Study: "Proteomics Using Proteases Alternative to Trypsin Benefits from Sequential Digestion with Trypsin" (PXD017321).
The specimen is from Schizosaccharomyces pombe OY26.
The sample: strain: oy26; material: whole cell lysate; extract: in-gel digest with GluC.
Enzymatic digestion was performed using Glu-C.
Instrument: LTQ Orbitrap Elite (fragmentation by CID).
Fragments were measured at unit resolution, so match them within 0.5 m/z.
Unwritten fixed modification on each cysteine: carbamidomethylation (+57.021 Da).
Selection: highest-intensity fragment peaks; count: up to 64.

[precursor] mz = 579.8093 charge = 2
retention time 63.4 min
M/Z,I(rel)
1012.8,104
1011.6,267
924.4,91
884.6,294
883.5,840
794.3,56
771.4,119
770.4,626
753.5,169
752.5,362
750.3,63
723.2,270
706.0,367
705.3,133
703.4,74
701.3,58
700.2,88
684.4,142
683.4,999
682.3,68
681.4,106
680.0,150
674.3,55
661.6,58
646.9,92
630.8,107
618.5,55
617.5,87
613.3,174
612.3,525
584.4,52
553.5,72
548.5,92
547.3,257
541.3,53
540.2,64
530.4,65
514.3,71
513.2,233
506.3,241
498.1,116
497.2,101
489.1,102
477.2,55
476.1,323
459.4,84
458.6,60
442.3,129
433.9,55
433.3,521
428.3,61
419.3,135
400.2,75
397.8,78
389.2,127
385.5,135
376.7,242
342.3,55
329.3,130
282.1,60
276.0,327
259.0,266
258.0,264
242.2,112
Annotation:
* 276.0 = y2 +QE
* 389.2 = y3 +L
* 476.1 = y4 +S
* 547.3 = y5 +A
* 513.2 = b4
* 612.3 = b5 +V
* 683.4 = b6 +A
* 770.4 = b7 +S
* 883.5 = b8 +L
* 442.3 = b8^2
* 1011.6 = b9 +Q
* 506.3 = b9^2
* 258.0 = y2-H2O
* 259.0 = y2-NH3
* 752.5 = b7-H2O
* 242.2 = a2
* 584.4 = a5
* 477.2 = y4+i
* 514.3 = b4+i
* 613.3 = b5+i
* 684.4 = b6+i
* 753.5 = b7-H2O+i
* 771.4 = b7+i
* 884.6 = b8+i
Call: RIDQVASLQE
Reliability: 0.99
Formula: C48H83N15O18
Calculated mass: 1157.6041 Da
Mass error: -0.0 ppm
Explained intensity: 61%
Protein: ATP synthase subunit 4, mitochondrial (atp4, O94373)
Position in protein: 142-151
Protein's organism: Schizosaccharomyces pombe
Observed mass: 1157.604 Da